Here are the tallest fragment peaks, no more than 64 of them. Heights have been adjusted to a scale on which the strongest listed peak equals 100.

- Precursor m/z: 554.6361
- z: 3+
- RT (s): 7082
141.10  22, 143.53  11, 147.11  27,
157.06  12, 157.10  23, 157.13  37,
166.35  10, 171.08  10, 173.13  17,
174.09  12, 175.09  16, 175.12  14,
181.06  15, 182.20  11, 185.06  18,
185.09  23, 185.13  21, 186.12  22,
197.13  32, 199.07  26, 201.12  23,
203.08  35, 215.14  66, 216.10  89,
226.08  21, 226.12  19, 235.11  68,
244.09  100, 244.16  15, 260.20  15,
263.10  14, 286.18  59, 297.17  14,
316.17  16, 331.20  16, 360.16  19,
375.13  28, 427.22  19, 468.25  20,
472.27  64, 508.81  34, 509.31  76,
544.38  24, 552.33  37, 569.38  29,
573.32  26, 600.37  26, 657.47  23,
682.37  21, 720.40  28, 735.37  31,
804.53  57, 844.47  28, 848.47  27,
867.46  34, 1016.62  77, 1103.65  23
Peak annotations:
244.09: b2
216.10: a2
1016.62: y8
804.53: y6
552.33: y9++
508.81: y8++
375.13: b3
147.11: y1
544.38: y4
1103.65: y9
657.47: y5
226.08: b2-H2O
360.16: int. PDF
316.17: int. MAL
260.20: y2
Potential peptides: {"NEMALSPDFIK[+57.0215]VLK": 0.70, "none of these": 0.30}

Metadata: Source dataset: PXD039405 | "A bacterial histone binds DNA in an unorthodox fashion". Experimental condition: organism: Bdellovibrio bacteriovorus; material: cells; extract: whole cell extract; method: Q Exactive, HCD, 120 min gradient. Protein cleavage by trypsin. The data were collected using HCD fragmentation.